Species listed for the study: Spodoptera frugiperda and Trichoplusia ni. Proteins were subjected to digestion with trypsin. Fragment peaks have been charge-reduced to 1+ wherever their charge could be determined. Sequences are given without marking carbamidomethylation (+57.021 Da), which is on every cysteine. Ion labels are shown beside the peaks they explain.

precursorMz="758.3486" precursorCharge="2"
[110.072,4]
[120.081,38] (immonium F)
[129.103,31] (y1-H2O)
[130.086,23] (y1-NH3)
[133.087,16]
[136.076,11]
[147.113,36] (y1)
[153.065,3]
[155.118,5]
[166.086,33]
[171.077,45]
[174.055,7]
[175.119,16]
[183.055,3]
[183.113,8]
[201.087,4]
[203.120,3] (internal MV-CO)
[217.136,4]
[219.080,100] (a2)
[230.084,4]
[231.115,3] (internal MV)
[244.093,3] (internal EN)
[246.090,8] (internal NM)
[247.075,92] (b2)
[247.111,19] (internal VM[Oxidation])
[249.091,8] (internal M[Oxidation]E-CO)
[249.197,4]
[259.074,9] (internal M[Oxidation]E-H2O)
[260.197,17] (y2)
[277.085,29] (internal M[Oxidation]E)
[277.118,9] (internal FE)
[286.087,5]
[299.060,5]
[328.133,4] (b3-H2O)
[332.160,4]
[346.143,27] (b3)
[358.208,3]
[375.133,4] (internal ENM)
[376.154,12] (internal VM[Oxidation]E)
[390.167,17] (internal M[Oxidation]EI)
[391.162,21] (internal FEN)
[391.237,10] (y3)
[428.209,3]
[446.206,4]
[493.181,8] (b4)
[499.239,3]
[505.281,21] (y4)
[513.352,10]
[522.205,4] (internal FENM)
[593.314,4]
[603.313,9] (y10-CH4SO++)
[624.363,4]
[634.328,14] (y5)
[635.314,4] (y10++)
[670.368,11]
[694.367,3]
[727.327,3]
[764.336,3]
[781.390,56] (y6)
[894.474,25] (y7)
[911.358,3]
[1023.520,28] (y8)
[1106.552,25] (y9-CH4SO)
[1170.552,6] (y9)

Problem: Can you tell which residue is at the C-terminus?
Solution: K (lysine).

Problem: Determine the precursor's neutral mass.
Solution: Mass (neutral) 1514.683 Da, computed as (m/z − 1.00728) × 2.

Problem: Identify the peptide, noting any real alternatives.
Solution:
  DMVM[Oxidation]EIFENMLK, 99%